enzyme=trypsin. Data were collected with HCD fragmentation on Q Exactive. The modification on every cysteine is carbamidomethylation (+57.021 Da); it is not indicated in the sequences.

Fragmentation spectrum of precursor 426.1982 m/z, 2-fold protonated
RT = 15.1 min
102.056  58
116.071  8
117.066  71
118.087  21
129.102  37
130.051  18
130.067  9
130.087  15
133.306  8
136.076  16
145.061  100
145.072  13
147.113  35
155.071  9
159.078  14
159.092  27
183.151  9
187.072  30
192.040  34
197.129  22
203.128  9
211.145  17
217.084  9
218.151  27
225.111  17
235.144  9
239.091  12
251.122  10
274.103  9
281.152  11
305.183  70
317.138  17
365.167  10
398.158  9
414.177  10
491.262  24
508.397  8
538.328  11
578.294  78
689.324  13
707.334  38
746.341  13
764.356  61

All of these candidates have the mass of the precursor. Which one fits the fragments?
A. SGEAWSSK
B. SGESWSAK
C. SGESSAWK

Pick B, SGESWSAK.

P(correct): 0.99
Labelled peaks: 147.11 y1 +K, 218.15 y2 +A, 305.18 y3 +S, 491.26 y4 +W, 578.29 y5 +S, 707.33 y6 +E, 764.36 y7 +G, 145.06 b2 +SG, 274.10 b3 +E, 129.10 y1-18, 130.09 y1-17, 689.32 y6-18, 746.34 y7-18, 117.07 a2, 159.08 internal SA, 187.07 internal GE, 217.08 internal ES, 102.06 immonium E, 159.09 immonium W